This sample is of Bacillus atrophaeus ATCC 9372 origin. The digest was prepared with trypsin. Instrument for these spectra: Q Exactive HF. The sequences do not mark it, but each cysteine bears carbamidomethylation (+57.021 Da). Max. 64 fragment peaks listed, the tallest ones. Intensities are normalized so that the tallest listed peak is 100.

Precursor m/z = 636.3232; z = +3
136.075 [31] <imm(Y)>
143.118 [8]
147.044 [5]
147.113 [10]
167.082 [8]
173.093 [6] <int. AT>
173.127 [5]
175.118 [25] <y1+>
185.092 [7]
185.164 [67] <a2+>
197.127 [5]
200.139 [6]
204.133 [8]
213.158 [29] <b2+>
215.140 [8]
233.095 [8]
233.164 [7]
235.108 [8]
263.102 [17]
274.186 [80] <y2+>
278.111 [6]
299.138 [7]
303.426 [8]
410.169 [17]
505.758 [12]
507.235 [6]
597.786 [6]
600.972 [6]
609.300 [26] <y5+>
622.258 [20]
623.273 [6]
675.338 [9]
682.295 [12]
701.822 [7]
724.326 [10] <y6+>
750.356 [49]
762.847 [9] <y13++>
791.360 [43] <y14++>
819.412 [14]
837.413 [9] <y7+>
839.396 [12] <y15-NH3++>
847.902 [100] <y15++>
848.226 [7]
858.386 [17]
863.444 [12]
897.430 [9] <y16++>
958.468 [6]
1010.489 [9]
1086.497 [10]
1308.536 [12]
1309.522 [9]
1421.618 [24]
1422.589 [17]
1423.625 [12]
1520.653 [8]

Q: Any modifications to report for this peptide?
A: No modification to report.

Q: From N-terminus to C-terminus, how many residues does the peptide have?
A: Number of residues: 17.

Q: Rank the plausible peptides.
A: IVIGATREDDIDGYDVR
ID confidence: 0.99

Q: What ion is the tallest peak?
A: mz=847.902; ion=y15++; description=the last 15 residues (IGATREDDIDGYDVR), charge 2+

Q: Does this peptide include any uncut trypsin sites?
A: 1 missed: after R7.

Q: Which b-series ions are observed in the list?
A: b2.